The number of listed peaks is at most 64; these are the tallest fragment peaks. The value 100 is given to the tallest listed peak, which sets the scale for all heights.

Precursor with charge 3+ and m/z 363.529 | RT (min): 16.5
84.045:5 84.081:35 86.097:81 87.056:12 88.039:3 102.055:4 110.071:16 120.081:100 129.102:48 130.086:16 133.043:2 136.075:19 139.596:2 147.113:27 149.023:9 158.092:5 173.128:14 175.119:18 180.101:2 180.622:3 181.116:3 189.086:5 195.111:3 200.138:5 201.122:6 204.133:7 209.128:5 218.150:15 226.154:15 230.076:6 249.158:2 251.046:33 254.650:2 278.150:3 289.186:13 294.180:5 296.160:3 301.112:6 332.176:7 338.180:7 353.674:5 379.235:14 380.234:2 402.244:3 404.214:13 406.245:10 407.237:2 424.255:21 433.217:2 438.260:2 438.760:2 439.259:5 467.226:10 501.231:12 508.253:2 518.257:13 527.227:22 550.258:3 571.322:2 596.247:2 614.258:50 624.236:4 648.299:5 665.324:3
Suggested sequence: KPPTFNDAAK
Conf.: 99%
Molecular formula: C49H77N13O15 | Bond coverage: 7 of 9 | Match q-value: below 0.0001 | From protein: ATP synthase subunit gamma (100115633, A0A7M6UG97) | Taxon: Nasonia vitripennis | Measured neutral mass: 1087.565 Da | Residues whose order the peaks leave open: K1-P2, P3-T4
Peak annotations: 84.081 is immonium K-NH3; 87.056 is immonium N; 88.039 is immonium D; 120.081 is immonium F; 129.102 is y1-H2O; 130.086 is y1-NH3; 147.113 is y1; 200.138 is y2-H2O; 201.122 is y2-NH3; 209.128 is b2-NH3; 218.150 is y2; 226.154 is b2; 278.150 is int PPT-H2O; 289.186 is y3; 296.160 is int PPT; 301.112 is int NDA; 404.214 is y4; 406.245 is b4-H2O; 424.255 is b4; 501.231 is y5-NH3; 518.257 is y5; 571.322 is b5; 648.299 is y6-NH3; 665.324 is y6

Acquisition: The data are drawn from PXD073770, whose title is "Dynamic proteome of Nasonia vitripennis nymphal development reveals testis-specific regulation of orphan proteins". Sample species: Nasonia vitripennis. Enzyme used for proteolysis: trypsin. The instrument was Q Exactive HF.